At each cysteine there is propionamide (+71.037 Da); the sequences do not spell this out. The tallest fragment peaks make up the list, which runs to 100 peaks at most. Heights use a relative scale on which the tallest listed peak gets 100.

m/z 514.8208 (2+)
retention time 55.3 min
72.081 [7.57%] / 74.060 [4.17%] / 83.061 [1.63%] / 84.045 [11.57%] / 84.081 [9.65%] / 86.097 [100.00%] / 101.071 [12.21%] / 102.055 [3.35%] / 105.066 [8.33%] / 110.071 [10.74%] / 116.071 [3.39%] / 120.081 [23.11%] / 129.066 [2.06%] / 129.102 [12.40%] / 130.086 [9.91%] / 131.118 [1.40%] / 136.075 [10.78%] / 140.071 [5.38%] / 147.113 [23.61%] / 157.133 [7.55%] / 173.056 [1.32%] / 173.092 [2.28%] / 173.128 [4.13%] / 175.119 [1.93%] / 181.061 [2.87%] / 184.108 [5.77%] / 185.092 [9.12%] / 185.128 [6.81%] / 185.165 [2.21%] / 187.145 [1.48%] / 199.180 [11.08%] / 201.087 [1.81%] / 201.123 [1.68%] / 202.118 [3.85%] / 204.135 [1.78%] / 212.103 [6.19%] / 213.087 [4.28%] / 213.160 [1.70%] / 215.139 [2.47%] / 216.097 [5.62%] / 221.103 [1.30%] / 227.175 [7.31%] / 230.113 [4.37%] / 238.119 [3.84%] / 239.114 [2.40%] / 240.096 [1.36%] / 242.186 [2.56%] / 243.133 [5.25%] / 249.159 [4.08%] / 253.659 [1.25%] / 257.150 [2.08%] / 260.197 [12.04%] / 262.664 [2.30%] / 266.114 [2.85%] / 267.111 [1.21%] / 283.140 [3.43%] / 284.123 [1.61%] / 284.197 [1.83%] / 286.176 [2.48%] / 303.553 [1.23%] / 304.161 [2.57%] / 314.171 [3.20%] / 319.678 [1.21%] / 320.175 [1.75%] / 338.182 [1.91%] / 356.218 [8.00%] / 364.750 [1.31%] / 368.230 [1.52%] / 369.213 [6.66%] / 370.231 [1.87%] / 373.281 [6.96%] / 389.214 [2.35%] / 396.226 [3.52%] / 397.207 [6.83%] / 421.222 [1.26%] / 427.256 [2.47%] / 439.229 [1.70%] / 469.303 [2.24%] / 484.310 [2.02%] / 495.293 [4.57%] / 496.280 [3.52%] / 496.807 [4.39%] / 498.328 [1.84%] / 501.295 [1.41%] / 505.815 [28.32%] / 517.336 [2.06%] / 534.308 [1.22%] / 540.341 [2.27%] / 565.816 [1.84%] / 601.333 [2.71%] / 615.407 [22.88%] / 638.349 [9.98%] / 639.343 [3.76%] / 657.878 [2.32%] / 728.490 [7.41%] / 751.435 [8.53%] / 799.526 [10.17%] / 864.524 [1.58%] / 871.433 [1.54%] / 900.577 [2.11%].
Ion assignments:
| m/z | ion |
|---|---|
| 147.113 | y1 +K |
| 260.197 | y2 +L |
| 373.281 | y3 +L |
| 615.407 | y5 +VE[Methyl] |
| 728.490 | y6 +L |
| 364.750 | y6++ |
| 799.526 | y7 +A |
| 900.577 | y8 +T |
| 230.113 | b2 +QT |
| 129.102 | y1-H2O |
| 130.086 | y1-NH3 |
| 242.186 | y2-H2O |
| 498.328 | y4-H2O |
| 212.103 | b2-H2O |
| 213.087 | b2-NH3 |
| 283.140 | b3-H2O |
| 284.123 | b3-NH3 |
| 396.226 | b4-H2O |
| 397.207 | b4-NH3 |
| 495.293 | b5-H2O |
| 496.280 | b5-NH3 |
| 638.349 | b6-H2O |
| 751.435 | b7-H2O |
| 864.524 | b8-H2O |
| 101.071 | a1 |
| 202.118 | a2 |
| 505.815 | p-H2O++ |
| 157.133 | internal-AL-CO |
| 173.092 | internal-TA |
| 185.128 | internal-AL |
| 185.165 | internal-LV-CO |
| 199.180 | internal-LL-CO |
| 213.160 | internal-LV |
| 215.139 | internal-VE[Methyl]-CO |
| 227.175 | internal-LL |
| 243.133 | internal-VE[Methyl] |
| 257.150 | internal-E[Methyl]L |
| 284.197 | internal-ALV |
| 286.176 | internal-TAL |
| 356.218 | internal-LVE[Methyl] |
| 370.231 | internal-E[Methyl]LL |
| 427.256 | internal-ALVE[Methyl] |
| 469.303 | internal-LVE[Methyl]L |
| 72.081 | imm. V |
| 74.060 | imm. T |
| 84.045 | imm. Q-NH3 |
| 84.081 | imm. K-NH3 |
| 86.097 | imm. L/I |
Interpretation: QTALVE[Methyl]LLK
Certainty: 0.90
Mods: methylation on E6; Formula: C47H85N11O14; Calculated mass: 1027.6277 Da; Explained intensity: 70%; Bond coverage: 7 of 8; From protein: Albumin (ALB, P02769); Position in protein: 549-557; Measured neutral mass: 1027.627 Da; Order not shown by the fragments: V5-E6

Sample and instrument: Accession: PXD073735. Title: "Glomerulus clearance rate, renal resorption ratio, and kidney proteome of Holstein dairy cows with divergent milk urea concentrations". Organism of origin: Bos taurus. Digest: trypsin. Instrument = Q Exactive HF.